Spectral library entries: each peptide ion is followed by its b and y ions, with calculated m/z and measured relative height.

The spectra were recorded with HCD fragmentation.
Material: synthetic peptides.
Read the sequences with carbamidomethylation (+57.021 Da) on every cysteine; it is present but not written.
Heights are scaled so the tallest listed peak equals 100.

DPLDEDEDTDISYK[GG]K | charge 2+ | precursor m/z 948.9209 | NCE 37
147.113	7	y1
213.087	79	b2
326.171	63	b3
389.251	100	y2
441.198	43	b4
552.314	40	y3
570.241	23	b5
639.346	78	y4
685.268	6	b6
752.430	30	y5
814.310	9	b7
867.457	14	y6
929.337	3	b8
968.505	14	y7
1030.385	4	b9
1083.532	13	y8
1145.412	4	b10
1212.574	7	y9
1327.601	10	y10
1456.644	4	y11
1571.671	9	y12

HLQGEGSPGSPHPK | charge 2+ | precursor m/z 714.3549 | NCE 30
147.113	3	y1
244.166	39	y2
251.150	100	b2
379.209	15	b3
381.224	3	y3
436.230	3	b4
478.277	10	y4
565.273	10	b5
592.776	24	b12^2
622.294	2	b6
645.826	8	y13^2
709.326	12	b7
719.383	26	y7
806.379	3	b8
863.437	13	y9
950.433	10	b10
992.480	3	y10
1047.485	3	b11
1049.501	34	y11
1177.560	42	y12
1184.544	23	b12
1290.644	9	y13

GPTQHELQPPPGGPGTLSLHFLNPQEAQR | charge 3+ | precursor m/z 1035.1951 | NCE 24
175.119	4	y1
374.215	2	y3
521.247	3	b5
620.315	5	y10^2
650.289	7	b6
728.369	6	y6
763.373	7	b7
842.411	5	y7
876.439	4	b18^2
891.432	56	b8
904.476	3	y16^2
932.987	4	y17^2
955.496	4	y8
961.498	4	y18^2
988.485	4	b9
1001.511	8	b20^2
1010.024	3	y19^2
1058.550	13	y20^2
1075.045	4	b21^2
1102.564	7	y9
1107.077	100	y21^2
1131.587	4	b22^2
1171.106	3	y22^2
1188.608	4	b23^2
1227.648	7	y23^2
1239.623	7	y10
1296.633	2	b13
1360.699	2	y25^2
1365.685	3	b26^2

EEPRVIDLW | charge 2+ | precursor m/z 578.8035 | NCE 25
205.097	100	y1
259.092	15	b2
318.181	28	y2
420.217	3	b7^2
433.208	3	y3
449.761	12	y7^2
476.759	4	b8^2
512.246	2	b4
546.292	1	y4
611.315	3	b5
724.399	14	b6
839.426	48	b7
898.515	47	y7
952.510	99	b8

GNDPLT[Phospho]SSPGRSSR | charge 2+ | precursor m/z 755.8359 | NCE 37
172.072	34	b2
175.119	91	y1
262.151	23	y2
287.099	46	b3
349.183	30	y3
373.699	25	y7^2
384.151	33	b4
417.215	100	y8^2
612.790	75	y11^2
659.358	43	y6
746.390	36	y7
833.422	67	y8

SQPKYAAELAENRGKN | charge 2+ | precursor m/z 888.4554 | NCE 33
216.098	37	b2
313.151	4	b3
474.278	4	y4
588.321	13	y5
604.309	15	b5
668.336	5	y12^2
675.346	6	b6
717.364	10	y6
732.384	8	y13^2
780.910	100	y14^2
788.401	24	y7
901.485	20	y8
1030.528	23	y9
1101.565	38	y10
1172.602	49	y11
1335.665	40	y12
1560.813	17	y14

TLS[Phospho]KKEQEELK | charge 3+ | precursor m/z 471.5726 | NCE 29
147.113	100	y1
215.139	45	b2
260.197	91	y2
452.243	20	y7^2
516.290	35	y8^2
518.282	21	y4
599.789	26	y9^2
646.341	14	y5
775.383	32	y6
903.478	34	y7

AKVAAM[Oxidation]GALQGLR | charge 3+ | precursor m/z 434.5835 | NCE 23
175.119	7	y1
200.139	9	b2
237.145	9	y4^2
288.203	4	y2
293.687	18	y5^2
294.662	14	b6^2
299.208	2	b3
323.173	23	b7^2
329.206	2	y6^2
345.224	58	y3
358.692	31	b8^2
370.245	6	b4
415.234	7	b9^2
431.234	7	y8^2
441.282	16	b5
466.753	7	y9^2
473.283	100	y4
479.263	2	b10^2
502.271	2	y10^2
551.805	6	y11^2
586.367	90	y5
615.853	3	y12^2
645.339	42	b7
657.404	6	y6
714.426	35	y7
716.376	54	b8
829.460	12	b9

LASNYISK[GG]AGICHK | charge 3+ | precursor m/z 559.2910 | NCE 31
147.113	22	y1
185.128	57	b2
272.160	5	b3
284.172	16	y2
307.658	3	y5^2
343.176	3	y6^2
386.203	2	b4
444.202	23	y3
464.245	9	y7^2
507.761	30	y8^2
549.267	11	b5
557.286	10	y4
560.293	27	b10^2
564.303	30	y9^2
614.308	51	y5
645.835	41	y10^2
662.351	3	b6
685.345	56	y6
702.856	19	y11^2
746.372	100	y12^2
781.891	67	y13^2
927.483	17	y7
1014.515	69	y8
1127.599	18	y9
1290.662	4	y10

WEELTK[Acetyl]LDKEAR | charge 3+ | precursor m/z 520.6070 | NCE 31
175.119	16	y1
246.156	32	y2
316.129	11	b2
366.206	4	y6^2
375.199	9	y3
451.259	22	y7^2
501.783	51	y8^2
503.294	21	y4
558.325	57	y9^2
618.321	33	y5
622.846	100	y10^2
687.367	88	y11^2
731.405	37	y6
901.510	20	y7
1002.558	22	y8
1115.642	2	y9